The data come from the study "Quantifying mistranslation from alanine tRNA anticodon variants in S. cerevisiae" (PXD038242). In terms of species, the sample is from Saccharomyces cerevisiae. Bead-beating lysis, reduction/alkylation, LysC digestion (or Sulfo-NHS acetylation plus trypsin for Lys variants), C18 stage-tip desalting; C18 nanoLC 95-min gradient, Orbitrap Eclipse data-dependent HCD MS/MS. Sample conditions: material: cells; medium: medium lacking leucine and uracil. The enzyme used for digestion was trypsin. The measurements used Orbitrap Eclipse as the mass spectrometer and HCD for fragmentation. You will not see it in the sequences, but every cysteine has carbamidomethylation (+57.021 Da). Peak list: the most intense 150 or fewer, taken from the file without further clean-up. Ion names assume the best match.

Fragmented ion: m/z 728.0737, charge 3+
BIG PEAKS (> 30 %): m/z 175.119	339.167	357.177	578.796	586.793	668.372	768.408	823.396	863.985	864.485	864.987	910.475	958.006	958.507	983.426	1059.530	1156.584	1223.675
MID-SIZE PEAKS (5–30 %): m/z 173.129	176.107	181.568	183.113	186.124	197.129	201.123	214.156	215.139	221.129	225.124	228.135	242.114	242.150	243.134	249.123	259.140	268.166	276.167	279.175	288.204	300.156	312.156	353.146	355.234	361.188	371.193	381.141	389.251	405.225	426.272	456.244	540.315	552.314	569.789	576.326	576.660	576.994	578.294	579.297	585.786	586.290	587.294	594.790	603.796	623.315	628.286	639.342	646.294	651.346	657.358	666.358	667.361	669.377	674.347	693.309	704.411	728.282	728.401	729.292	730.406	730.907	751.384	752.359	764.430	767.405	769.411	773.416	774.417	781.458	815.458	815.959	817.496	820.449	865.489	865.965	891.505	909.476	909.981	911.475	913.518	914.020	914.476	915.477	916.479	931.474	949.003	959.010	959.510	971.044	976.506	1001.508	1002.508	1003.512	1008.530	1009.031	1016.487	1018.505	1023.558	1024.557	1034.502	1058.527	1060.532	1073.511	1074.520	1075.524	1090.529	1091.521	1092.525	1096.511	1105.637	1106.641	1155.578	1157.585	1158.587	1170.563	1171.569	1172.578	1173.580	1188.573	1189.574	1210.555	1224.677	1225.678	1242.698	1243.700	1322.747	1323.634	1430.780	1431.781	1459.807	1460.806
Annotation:
m/z 175.12: y1
m/z 215.14: a2
m/z 225.12: b2-H2O
m/z 243.13: b2
m/z 288.20: y2
m/z 339.17: b3-H2O
m/z 357.18: b3
m/z 371.19: QEL internal
m/z 405.23: PK[+42.0106]H internal
m/z 456.24: b4
m/z 674.35: y5
m/z 704.41: PK[+42.0106]HVSI internal
m/z 730.41: y12(2+)
m/z 730.91: y12(2+) M+1
m/z 773.42: y6
m/z 774.42: y6 M+1
m/z 815.46: y13(2+)
m/z 815.96: y13(2+) M+1
m/z 863.99: y14(2+)
m/z 864.49: y14(2+) M+1
m/z 864.99: y14(2+) M+2
m/z 865.49: y14(2+) M+3
m/z 910.48: y7
m/z 911.48: y7 M+1
m/z 913.52: y15(2+)
m/z 914.02: y15(2+) M+1
m/z 1023.56: y8
m/z 1024.56: y8 M+1
m/z 1223.68: y10
m/z 1224.68: y10 M+1
m/z 1225.68: y10 M+2
m/z 1322.75: y11
m/z 1459.81: y12
m/z 1460.81: y12 M+1
Candidate: ELNVPK[+42.0106]HVSILHVEQELR
Est. probability: 99%
Modified residues: acetylation on K6 | Elemental formula: C97H160N28O29 | Theoretical neutral mass: 2181.1906 Da | Share of listed intensity explained: 30% | Cleavages seen: 13 of 17 | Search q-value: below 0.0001 | Protein: Protein GCN20 (GCN20, P43535) | Order taken from the database: E1-L2, S9-I10, E14-E16